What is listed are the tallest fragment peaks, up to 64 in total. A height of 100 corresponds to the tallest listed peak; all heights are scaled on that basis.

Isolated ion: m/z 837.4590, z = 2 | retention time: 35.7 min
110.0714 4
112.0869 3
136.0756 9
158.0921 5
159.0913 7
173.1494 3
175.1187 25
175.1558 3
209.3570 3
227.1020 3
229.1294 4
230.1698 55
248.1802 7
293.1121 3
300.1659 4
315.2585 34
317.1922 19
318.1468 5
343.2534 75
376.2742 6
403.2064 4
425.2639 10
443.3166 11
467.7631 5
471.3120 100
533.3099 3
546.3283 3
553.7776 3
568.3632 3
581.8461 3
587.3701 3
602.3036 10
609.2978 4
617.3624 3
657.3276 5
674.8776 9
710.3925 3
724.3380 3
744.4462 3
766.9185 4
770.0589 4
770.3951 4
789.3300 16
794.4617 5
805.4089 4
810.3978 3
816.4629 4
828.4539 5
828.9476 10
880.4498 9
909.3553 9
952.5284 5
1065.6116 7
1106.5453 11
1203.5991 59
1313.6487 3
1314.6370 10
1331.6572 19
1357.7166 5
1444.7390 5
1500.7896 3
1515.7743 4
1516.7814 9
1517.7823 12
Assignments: 112.0869 is Imm-R-NH3 | 136.0756 is Imm-Y | 158.0921 is y1-NH3 | 175.1187 is y1 | 227.1020 is internal-PE | 229.1294 is y2-NH3 | 230.1698 is tag ion | 293.1121 is internal-YE | 300.1659 is y3-NH3 | 315.2585 is a1 | 317.1922 is y3 | 343.2534 is b1 | 443.3166 is a2 | 471.3120 is b2 | 553.7776 is y10^2 | 568.3632 is b3 | 602.3036 is y11^2 | 609.2978 is y5 | 657.3276 is y12-H2O^2 | 794.4617 is b5 | 828.4539 is precursor-H2O^2 | 828.9476 is precursor-NH3^2 | 880.4498 is y8 | 952.5284 is b7 | 1065.6116 is b8 | 1106.5453 is y10 | 1203.5991 is y11 | 1313.6487 is y12-H2O | 1314.6370 is y12-NH3 | 1331.6572 is y12 | 1357.7166 is b10
Shortlist: {"(+229.16)-IQPPESALYEAAR": 0.99}
Formula: C72[13C]4H121N18[15N]O23
Monoisotopic mass: 1672.8987 Da
Mass error: +2.8 ppm
Intensity explained: 75%
Bond coverage: 8 of 12
Stretches of unproven order: P4-E5, S6-A7, Y9-E10

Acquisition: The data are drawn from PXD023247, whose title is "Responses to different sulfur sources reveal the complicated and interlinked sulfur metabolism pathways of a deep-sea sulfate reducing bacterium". The sample derives from Oceanidesulfovibrio marinus. The sample: run type: fraction series; strain: CS1; material: cells. The protein sample was treated with trypsin for digestion. Fragment spectra were generated by HCD and measured on Q Exactive Plus.